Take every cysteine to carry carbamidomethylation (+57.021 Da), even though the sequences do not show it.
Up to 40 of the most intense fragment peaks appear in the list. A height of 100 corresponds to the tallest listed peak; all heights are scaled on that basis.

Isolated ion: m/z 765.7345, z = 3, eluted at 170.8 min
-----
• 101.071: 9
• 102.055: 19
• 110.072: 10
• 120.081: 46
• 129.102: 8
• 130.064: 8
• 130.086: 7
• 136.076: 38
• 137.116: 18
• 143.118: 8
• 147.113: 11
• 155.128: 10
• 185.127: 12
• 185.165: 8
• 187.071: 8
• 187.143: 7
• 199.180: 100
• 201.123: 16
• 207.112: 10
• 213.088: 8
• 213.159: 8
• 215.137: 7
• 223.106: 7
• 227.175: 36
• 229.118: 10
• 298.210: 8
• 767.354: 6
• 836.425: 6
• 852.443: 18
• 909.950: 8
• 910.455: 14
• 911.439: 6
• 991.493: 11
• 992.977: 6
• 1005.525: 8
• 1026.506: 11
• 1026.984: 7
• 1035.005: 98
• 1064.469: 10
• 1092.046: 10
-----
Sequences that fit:
  LISYDLREGQDSEELSSLIK	90%
Formula: C99H163N25O37
Calculated mass: 2294.1642 Da
Share of listed intensity explained: 64%
Backbone bonds with an ion: 6 of 19
Ion assignments: 101.071 (Q immonium) | 102.055 (E immonium) | 129.102 (y1-H2O) | 130.086 (y1-NH3) | 136.076 (Y immonium) | 147.113 (y1) | 187.071 (int EG) | 187.143 (y3++) | 199.180 (a2) | 201.123 (int IS) | 227.175 (b2) | 229.118 (int DL) | 852.443 (y15++) | 909.950 (y16++) | 910.455 (y16++ iso1) | 991.493 (y17++) | 1035.005 (y18++)

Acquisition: The sample derives from Homo sapiens. Sample conditions: material: breast tumour tissue (FFPE) spiked with super-SILAC mix. The proteins underwent trypsin digestion. The spectra were recorded with HCD fragmentation.